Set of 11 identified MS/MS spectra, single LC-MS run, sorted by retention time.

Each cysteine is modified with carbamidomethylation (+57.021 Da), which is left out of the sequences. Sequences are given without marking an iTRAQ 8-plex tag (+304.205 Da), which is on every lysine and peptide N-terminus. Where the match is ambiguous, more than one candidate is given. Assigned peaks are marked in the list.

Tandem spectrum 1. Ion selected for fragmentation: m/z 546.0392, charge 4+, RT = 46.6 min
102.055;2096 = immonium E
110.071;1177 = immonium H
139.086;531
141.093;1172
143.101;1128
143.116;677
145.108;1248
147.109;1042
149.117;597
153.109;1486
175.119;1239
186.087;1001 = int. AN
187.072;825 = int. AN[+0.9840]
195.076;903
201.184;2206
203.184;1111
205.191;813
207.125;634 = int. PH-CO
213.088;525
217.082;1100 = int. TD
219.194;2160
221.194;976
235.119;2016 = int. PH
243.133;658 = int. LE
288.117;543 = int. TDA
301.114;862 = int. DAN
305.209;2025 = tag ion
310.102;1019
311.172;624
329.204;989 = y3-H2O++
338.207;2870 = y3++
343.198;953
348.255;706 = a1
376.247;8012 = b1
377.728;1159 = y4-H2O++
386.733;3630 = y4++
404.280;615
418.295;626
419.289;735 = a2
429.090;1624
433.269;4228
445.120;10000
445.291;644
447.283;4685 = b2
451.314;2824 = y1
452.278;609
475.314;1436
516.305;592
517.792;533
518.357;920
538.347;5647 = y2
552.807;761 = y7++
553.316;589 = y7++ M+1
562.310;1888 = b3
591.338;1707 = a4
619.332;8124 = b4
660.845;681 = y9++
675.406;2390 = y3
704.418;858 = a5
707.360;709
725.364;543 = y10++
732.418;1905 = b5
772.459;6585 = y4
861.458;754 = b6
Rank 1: AAN[+0.9840]GLETDANFPHSK
Confidence in the match: 0.90

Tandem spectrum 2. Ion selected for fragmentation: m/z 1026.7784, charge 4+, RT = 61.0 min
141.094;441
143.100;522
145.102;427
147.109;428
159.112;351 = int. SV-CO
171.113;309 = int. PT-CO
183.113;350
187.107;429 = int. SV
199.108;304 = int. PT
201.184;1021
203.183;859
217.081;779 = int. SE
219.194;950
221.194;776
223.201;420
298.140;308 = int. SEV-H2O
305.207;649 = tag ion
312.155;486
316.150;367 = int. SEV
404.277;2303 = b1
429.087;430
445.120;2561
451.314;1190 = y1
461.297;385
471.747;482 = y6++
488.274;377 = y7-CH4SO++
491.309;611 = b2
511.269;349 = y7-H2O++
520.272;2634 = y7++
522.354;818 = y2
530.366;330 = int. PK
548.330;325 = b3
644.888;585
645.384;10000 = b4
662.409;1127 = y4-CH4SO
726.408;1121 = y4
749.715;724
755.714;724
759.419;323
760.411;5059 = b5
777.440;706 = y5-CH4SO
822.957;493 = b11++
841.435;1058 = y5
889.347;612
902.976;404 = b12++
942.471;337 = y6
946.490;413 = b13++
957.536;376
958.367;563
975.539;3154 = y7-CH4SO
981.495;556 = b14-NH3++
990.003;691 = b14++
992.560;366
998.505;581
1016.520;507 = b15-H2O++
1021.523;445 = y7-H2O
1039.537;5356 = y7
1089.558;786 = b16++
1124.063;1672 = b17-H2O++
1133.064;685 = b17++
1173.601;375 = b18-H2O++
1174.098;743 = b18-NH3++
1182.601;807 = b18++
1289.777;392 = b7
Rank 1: VSGPDPKPGSNCSSAQSVLSEVSSVPTN[+0.9840]GM[+15.9949]AK
Confidence in the match: 0.90

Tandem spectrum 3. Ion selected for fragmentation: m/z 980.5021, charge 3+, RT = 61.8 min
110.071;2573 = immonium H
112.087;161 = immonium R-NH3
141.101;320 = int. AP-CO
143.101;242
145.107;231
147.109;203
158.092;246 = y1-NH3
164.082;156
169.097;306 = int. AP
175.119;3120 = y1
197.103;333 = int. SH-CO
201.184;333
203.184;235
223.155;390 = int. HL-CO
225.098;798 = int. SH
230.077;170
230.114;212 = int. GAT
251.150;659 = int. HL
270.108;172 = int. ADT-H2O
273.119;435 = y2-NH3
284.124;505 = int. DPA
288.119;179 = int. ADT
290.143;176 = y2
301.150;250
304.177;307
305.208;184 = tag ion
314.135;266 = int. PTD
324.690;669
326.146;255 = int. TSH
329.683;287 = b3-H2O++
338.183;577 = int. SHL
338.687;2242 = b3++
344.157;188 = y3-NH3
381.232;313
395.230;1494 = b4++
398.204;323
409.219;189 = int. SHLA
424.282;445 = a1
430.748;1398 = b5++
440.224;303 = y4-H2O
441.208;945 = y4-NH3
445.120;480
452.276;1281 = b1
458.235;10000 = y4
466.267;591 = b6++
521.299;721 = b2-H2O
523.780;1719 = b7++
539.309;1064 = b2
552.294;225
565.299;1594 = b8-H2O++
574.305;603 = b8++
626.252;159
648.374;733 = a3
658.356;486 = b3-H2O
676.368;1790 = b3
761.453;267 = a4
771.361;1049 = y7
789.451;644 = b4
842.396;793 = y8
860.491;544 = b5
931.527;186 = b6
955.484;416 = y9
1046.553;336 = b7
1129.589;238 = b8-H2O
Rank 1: FSHLAADTIVNGGATSHLAPTDPADR with an M+1 precursor
Confidence in the match: 0.90
Close rivals: FSHLAADTIVN[+0.9840]GGATSHLAPTDPADR (0.05)
The 1 Da shift has two readings: isotope or deamidation.

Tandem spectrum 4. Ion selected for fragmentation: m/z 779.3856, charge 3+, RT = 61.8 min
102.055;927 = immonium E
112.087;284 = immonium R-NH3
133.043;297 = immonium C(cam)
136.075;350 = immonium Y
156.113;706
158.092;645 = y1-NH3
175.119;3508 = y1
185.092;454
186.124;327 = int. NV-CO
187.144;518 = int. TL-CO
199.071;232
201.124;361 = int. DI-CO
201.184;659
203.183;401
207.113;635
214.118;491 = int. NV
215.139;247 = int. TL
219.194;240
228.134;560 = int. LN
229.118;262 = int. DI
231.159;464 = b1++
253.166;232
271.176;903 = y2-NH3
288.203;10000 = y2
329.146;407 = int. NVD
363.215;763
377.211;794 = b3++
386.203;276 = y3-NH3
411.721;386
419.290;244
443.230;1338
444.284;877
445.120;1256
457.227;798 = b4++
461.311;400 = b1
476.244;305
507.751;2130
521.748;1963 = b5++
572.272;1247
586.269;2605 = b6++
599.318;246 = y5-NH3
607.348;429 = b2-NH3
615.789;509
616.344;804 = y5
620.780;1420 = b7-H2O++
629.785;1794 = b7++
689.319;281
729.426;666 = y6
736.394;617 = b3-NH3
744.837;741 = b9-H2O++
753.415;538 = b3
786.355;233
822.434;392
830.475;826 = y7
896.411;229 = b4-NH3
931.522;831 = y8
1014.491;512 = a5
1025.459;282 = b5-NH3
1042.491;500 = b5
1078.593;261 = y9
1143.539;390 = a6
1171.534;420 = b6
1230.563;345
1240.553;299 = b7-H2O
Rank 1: RYECEESFTTLNVDIR
Confidence in the match: 0.99

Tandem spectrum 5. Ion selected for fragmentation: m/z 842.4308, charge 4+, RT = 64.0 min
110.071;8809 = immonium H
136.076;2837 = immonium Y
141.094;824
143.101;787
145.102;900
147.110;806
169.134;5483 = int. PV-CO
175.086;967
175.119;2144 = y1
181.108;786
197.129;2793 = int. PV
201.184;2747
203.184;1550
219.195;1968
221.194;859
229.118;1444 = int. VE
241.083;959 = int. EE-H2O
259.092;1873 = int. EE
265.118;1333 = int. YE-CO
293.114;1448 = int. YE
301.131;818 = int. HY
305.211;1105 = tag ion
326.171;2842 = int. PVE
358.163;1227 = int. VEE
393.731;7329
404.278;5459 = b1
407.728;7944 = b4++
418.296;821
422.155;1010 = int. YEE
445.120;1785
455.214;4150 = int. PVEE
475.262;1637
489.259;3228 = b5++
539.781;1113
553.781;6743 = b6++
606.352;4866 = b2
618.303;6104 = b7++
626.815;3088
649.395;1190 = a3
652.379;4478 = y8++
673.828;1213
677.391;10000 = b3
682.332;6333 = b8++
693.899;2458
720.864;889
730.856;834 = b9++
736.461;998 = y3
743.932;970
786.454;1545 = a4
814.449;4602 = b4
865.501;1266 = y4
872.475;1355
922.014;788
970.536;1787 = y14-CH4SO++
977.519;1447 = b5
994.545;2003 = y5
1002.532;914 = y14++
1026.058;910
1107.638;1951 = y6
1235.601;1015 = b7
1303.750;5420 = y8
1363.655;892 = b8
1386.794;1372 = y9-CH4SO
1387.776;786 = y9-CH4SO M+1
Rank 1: VW[+15.9949]AHYEEQPVEEVM[+15.9949]PVLEEKER
Confidence in the match: 0.85

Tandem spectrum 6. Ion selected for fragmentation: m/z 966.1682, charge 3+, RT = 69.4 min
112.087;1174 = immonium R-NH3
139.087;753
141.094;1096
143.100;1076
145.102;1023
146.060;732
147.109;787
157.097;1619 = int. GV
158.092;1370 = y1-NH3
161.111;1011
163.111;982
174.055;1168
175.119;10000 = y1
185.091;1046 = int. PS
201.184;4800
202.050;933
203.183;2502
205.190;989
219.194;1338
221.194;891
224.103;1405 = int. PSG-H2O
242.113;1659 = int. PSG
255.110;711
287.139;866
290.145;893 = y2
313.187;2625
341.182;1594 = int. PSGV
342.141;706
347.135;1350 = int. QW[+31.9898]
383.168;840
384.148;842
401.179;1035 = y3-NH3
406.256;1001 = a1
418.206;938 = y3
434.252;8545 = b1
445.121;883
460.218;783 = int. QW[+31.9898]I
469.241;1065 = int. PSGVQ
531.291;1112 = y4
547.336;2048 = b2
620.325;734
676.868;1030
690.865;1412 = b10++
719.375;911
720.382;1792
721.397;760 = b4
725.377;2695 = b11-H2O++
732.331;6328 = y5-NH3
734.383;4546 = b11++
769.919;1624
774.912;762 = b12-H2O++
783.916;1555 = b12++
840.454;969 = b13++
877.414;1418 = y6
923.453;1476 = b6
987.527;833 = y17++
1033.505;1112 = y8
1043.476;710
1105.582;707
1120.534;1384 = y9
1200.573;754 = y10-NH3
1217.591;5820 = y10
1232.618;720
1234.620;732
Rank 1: ELSSSDRSTLSVIPSGVQW[+31.9898]IQDR
Confidence in the match: 0.90

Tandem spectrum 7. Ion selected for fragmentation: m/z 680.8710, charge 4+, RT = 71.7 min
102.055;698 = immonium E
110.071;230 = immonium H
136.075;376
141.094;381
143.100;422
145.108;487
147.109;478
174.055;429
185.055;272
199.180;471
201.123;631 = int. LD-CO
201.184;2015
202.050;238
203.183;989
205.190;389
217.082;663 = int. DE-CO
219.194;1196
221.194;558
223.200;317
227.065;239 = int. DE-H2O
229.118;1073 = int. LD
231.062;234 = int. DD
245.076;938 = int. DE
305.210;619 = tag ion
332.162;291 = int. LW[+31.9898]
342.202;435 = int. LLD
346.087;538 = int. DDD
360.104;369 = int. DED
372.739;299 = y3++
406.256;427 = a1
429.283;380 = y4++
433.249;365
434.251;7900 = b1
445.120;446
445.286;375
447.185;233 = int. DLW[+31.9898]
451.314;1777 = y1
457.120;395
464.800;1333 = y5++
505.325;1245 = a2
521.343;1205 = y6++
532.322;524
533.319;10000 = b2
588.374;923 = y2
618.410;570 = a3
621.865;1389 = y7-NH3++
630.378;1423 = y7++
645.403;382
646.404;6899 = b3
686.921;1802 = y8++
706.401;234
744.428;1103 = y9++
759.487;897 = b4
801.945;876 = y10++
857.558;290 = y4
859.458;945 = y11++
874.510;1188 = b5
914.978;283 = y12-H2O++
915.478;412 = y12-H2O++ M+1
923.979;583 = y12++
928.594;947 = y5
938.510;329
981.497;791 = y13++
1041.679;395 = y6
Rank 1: EVLLDEDDDLW[+31.9898]IALRHK
Confidence in the match: 0.90

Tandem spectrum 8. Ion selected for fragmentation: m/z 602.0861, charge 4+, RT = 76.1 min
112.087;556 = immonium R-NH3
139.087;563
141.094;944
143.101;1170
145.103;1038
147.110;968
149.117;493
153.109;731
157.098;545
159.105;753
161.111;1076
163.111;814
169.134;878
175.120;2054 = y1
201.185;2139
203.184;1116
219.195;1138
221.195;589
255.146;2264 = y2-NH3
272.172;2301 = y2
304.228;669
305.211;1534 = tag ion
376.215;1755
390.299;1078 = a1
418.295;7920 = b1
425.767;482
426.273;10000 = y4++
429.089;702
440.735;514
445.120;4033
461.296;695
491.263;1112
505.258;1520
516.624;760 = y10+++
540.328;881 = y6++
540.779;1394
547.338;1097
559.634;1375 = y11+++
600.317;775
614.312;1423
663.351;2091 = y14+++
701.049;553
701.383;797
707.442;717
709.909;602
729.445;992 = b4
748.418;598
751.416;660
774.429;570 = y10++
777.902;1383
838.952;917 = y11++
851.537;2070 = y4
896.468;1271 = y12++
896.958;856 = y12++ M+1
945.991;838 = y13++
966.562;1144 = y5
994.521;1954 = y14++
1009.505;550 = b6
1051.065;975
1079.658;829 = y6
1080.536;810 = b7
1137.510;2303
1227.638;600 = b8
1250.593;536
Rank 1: LPVDEEAFVIDFKPR with a sodium ion in place of a proton (+21.982 Da); the site is not settled
Confidence in the match: 0.90

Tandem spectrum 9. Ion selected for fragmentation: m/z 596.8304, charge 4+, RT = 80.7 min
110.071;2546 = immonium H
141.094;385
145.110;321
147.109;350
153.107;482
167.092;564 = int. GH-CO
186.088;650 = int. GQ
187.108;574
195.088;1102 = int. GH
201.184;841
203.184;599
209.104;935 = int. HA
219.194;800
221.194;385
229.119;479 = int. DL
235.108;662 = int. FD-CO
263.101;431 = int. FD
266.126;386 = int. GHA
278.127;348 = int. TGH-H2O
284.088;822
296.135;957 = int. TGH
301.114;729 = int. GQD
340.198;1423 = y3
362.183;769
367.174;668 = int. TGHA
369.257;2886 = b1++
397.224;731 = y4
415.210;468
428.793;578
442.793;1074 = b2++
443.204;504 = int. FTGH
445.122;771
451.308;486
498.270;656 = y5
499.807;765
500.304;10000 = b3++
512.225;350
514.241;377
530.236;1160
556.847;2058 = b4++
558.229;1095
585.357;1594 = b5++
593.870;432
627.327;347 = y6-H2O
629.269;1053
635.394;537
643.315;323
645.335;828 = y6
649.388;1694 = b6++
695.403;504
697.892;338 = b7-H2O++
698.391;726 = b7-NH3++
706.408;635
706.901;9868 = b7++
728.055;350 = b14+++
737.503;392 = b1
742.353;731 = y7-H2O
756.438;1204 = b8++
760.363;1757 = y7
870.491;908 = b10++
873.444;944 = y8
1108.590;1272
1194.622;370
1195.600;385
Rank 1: KFDLGQDVIDFTGHAL
Confidence in the match: 0.99

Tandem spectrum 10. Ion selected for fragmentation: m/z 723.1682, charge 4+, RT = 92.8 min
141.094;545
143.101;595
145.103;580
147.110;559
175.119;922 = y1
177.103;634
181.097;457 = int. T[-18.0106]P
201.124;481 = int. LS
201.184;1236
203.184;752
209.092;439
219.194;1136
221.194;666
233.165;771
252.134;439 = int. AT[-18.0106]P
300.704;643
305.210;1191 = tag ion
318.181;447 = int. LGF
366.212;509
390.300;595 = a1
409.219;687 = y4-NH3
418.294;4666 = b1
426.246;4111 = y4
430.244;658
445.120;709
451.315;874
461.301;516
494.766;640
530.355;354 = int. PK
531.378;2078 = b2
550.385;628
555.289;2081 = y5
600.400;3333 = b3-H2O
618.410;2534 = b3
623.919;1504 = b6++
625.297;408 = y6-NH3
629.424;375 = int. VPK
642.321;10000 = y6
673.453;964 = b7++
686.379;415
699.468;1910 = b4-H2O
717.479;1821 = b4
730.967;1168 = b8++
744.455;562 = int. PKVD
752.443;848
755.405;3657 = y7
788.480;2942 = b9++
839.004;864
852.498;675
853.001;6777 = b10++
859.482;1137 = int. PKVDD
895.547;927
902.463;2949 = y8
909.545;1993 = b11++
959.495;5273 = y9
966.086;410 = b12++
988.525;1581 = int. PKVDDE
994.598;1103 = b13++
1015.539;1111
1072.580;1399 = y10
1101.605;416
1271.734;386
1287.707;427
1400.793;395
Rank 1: ILSVPKVDDEILGFISEAT[-18.0106]PR
Confidence in the match: 0.85

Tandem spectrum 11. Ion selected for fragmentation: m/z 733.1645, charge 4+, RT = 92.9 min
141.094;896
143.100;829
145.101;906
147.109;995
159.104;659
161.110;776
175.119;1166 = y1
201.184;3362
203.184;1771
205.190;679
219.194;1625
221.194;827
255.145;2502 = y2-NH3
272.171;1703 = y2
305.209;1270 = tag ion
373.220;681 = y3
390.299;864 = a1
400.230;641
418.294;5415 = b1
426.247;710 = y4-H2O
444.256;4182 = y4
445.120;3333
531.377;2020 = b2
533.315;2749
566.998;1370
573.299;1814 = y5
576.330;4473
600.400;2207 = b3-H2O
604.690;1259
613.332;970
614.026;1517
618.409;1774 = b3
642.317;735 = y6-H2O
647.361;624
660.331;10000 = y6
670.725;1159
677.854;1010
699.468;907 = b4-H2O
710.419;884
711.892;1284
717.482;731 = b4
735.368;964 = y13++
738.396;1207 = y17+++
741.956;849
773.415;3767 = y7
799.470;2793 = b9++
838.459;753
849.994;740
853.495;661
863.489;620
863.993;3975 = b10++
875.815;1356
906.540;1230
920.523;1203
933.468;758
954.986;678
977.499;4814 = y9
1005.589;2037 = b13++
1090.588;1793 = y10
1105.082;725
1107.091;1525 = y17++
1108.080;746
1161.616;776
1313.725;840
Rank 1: ILSVPKVDDEILGFISEATPR plus a sodium ion in place of a proton (+21.982 Da), site not determined
Confidence in the match: 0.90

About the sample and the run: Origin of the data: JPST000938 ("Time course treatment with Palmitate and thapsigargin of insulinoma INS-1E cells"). Material from Rattus rattus was analysed. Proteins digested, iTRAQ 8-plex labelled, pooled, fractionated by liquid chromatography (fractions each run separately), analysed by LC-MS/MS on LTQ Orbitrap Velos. Conditions of this sample: material: INS-1E insulinoma cells; strain: INS-1E. The protease here was trypsin. Fragmentation: HCD; instrument: LTQ Orbitrap Velos.